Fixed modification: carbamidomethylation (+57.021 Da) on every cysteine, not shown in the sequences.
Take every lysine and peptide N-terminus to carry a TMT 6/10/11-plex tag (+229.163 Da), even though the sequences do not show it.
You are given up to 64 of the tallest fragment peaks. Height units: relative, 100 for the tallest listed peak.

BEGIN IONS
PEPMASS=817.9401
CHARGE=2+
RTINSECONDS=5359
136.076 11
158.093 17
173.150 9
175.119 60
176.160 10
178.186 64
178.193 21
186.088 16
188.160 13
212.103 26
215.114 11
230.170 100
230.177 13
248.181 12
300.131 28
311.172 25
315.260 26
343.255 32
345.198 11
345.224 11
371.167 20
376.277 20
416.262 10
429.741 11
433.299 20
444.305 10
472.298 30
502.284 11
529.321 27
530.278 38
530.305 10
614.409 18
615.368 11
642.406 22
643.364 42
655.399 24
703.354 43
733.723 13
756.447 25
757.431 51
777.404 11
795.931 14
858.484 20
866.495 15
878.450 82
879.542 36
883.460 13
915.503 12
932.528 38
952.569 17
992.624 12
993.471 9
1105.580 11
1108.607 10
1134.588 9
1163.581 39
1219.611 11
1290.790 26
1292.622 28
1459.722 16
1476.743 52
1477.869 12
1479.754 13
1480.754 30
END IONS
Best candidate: LEGLDTGW(+3.99)NALGR (90%)
Mods: oxidation to kynurenine on W8 | Molecular formula: C68[13C]4H116N19[15N]O23 | Theoretical neutral mass: 1633.8627 Da | Intensity explained: 46% | Bonds covered: 11 of 12 | Protein: Spectrin beta chain, erythrocytic (SPTB, P11277) | Location: 1143-1155 | Species: Homo sapiens | Neutral mass: 1633.866 Da | Residues the ladder does not order: L11-G12
Fragment ions:
y1-NH3	158.093
y1	175.119
y2-NH3	215.114
tag ion	230.170
a1	315.260
b1	343.255
y3	345.224
y4	416.262
a2	444.305
b2	472.298
b3	529.321
y5	530.305
a4	614.409
b4	642.406
y6-NH3	703.354
b5	757.431
y7	777.404
b6	858.484
y8	878.450
b7	915.503
y9	993.471
b8	1105.580
y11	1163.581
b9	1219.611
y12	1292.622

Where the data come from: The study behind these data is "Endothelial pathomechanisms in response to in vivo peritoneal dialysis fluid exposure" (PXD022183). This one is from Homo sapiens. Peptides were generated by digestion with trypsin. Acquisition details: instrument Q Exactive, fragmentation HCD.